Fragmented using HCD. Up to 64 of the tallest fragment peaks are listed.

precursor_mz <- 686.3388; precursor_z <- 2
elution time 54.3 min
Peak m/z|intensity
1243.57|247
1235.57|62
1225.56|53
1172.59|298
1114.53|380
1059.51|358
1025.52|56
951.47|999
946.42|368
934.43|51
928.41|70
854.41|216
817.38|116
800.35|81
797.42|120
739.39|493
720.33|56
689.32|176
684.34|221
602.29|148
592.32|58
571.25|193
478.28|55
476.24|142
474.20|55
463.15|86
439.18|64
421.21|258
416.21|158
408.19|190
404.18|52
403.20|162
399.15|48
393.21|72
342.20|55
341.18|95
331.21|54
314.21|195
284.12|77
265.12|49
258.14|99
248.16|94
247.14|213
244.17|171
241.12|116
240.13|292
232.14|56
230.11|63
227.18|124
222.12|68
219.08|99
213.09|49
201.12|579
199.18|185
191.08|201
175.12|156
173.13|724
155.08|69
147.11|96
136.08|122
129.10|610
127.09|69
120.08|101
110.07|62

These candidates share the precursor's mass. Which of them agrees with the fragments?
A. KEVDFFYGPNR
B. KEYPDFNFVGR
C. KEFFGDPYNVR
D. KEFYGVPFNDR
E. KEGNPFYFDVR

Candidate B.

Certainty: 0.99
Annotated peaks:
  120.08 Imm-F
  136.08 Imm-Y
  175.12 y1
  232.14 y2
  240.13 b2-H2O
  241.12 b2-NH3
  258.14 b2
  331.21 y3
  393.21 a3
  403.20 b3-H2O
  404.18 b3-NH3
  421.21 b3
  474.20 internal PDFN
  476.24 y8++
  478.28 y4
  592.32 y5
  739.39 y6
  854.41 y7
  934.43 y8-NH3
  951.47 y8
  1114.53 y9
  1225.56 y10-H2O
  1243.57 y10